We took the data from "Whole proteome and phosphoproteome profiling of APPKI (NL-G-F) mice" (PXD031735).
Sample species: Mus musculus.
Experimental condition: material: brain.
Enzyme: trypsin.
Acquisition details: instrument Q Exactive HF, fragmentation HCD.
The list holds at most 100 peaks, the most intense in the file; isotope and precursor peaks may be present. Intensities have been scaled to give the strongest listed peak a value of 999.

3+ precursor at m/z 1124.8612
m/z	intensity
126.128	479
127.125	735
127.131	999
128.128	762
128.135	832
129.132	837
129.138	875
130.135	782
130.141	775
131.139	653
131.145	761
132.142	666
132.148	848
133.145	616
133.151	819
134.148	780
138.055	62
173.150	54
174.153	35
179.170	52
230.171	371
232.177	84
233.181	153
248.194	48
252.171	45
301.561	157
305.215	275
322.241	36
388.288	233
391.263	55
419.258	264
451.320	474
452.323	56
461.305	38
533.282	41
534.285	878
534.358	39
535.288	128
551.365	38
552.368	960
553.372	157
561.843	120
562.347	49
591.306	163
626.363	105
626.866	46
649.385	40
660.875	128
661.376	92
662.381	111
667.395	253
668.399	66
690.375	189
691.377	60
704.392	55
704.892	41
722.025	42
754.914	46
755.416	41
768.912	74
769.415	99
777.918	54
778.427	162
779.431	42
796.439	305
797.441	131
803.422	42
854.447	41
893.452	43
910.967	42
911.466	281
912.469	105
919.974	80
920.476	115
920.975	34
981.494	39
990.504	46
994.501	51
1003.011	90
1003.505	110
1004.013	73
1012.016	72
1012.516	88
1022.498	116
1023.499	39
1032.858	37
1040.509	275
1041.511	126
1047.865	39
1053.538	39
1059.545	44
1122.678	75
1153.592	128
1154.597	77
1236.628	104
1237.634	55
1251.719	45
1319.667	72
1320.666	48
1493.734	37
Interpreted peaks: tag reporter (126.13) | tag reporter (127.13) | tag reporter (127.13) | tag reporter (128.13) | tag reporter (128.14) | tag reporter (129.13) | tag reporter (129.14) | tag reporter (130.14) | tag reporter (130.14) | tag reporter (131.14) | tag reporter (131.15) | tag reporter (132.14) | tag reporter (132.15) | tag reporter (133.15) | tag reporter (133.15) | tag reporter (134.15) | whole tag (305.22) | a1 (391.26) | b1 (419.26) | y1 (451.32) | y1 iso1 (452.32) | b2 (534.29) | y2-H2O (534.36) | b2 iso1 (535.29) | y2 (552.37) | y2 iso1 (553.37) | b5(2+) (561.84) | b5(2+) iso1 (562.35) | b3 (591.31) | b6(2+) (626.36) | b6(2+) iso1 (626.87) | y3-H2O (649.39) | b7-H3PO4(2+) (660.88) | b7-H3PO4(2+) iso1 (661.38) | a4 (662.38) | y3 (667.40) | y3 iso1 (668.40) | b4 (690.38) | b4 iso1 (691.38) | b8-H3PO4(2+) (704.39) | b8-H3PO4(2+) iso1 (704.89) | b9-H3PO4(2+) (768.91) | b9-H3PO4(2+) iso1 (769.42) | y4-H2O (778.43) | y4-H2O iso1 (779.43) | y4 (796.44) | y4 iso1 (797.44) | y5-H2O (893.45) | y5 (911.47) | y5 iso1 (912.47) | b12-H3PO4(2+) (919.97) | b12-H3PO4(2+) iso1 (920.48) | b12-H3PO4(2+) iso2 (920.98) | y6-H2O (1022.50) | y6-H2O iso1 (1023.50) | y6 (1040.51) | y6 iso1 (1041.51) | b5 (1122.68) | y7 (1153.59) | y7 iso1 (1154.60) | y8-H3PO4 (1236.63) | y8-H3PO4 iso1 (1237.63) | b6 (1251.72)
Likeliest peptide: (tmtpro)-NDGVK(tmtpro)ES(ph)SESTNTT(ph)IEDEDTK(tmtpro) as its M+1 isotope
Conf.: 80%
Other contenders: (tmtpro)-NDGVK(tmtpro)ES(ph)SESTNT(ph)TIEDEDTK(tmtpro) as its M+1 isotope (10%); (tmtpro)-NDGVK(tmtpro)ESS(ph)ESTNTT(ph)IEDEDTK(tmtpro) as its M+1 isotope (5%)
Positional isomers that this scan does not fully resolve.
Organism: Mus musculus